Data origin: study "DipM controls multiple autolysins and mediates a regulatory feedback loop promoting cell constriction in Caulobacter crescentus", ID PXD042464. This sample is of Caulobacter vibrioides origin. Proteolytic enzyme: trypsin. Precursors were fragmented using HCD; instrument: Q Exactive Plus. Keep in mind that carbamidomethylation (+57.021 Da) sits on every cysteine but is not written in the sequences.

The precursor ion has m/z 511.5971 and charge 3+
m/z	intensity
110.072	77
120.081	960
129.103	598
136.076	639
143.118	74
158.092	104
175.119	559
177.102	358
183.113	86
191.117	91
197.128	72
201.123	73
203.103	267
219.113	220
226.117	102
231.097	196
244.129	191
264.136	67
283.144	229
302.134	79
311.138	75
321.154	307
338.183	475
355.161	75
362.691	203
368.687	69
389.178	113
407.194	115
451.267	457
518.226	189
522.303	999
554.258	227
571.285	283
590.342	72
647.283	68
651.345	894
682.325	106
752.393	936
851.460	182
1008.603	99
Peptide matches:
1. DKYFQVTEALYR (confidence 0.99)
Error: +1.5 ppm
Bond coverage: 10 of 11
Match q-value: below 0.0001
Protein match: Thiol:disulfide interchange protein dsbA (CCNA_00379, A0A0H3C562)
Residues: 104-115
Organism: Caulobacter vibrioides
Precursor neutral mass: 1531.769 Da
Order not fixed by the main ion series: D1-K2
Fragment ions: 120.081 is imm F, 136.076 is imm Y, 158.092 is y1-NH3, 175.119 is y1, 183.113 is VT-H2O internal, 201.123 is VT internal, 203.103 is TE-CO internal, 226.117 is b2-H2O, 231.097 is TE internal, 244.129 is b2, 283.144 is YF-CO internal, 302.134 is TEA internal, 311.138 is YF internal, 321.154 is y2-NH3, 338.183 is y2, 389.178 is b3-H2O, 407.194 is b3, 451.267 is y3, 522.303 is y4, 554.258 is b4, 651.345 is y5, 682.325 is b5, 752.393 is y6, 851.460 is y7